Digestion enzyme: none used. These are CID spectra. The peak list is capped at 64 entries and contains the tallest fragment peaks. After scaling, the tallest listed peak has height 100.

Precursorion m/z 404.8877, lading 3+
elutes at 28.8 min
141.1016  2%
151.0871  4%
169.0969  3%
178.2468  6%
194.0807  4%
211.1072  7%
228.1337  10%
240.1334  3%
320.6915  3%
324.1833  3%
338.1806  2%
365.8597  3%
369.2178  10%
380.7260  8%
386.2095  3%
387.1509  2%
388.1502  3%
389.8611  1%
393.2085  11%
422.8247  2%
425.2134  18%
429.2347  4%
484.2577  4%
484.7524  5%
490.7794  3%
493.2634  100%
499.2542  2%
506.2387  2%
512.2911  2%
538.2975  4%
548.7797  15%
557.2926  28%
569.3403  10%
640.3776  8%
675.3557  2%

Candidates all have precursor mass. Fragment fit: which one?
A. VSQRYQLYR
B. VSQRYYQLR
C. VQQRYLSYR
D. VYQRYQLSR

Candidate C: VQQRYLSYR. Counting the matched b and y ions gives 2 for A, 1 for B, 9 for C and 1 for D.

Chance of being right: 99%
Peaks accounted for: b2-NH3 (211.1072), b2 (228.1337), y2 (338.1806), b6-NH3²⁺ (386.2095), y3 (425.2134), y6²⁺ (429.2347), y7-H2O²⁺ (484.2577), y7-NH3²⁺ (484.7524), y7²⁺ (493.2634), b4 (512.2911), y4 (538.2975), y8-NH3²⁺ (548.7797), y8²⁺ (557.2926), b5 (675.3557)